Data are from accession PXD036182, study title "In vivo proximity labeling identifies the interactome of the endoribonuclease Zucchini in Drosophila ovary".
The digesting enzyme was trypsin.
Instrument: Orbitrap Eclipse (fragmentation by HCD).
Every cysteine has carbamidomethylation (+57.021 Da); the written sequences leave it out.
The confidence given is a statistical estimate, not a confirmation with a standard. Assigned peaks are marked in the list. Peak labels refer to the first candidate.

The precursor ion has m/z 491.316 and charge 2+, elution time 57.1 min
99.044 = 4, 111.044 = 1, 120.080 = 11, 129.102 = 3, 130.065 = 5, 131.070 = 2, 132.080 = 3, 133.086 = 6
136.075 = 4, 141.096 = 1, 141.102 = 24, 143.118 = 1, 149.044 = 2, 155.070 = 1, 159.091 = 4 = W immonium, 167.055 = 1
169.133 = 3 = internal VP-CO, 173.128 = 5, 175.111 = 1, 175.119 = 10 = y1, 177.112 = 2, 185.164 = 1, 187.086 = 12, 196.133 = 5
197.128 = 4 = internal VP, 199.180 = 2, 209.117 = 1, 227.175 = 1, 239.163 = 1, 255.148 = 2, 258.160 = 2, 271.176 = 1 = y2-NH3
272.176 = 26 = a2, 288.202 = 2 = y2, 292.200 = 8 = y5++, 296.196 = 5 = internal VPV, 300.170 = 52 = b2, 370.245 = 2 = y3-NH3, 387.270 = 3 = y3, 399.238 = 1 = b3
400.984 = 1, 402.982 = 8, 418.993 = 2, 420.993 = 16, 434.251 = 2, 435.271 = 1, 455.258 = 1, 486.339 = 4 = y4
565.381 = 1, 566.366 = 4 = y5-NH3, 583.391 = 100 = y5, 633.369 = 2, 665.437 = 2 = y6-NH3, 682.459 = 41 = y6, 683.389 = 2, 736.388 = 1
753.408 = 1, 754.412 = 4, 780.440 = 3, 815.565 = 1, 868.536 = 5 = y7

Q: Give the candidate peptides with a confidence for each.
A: LWVPVVLR
Certainty: confident
Next best: none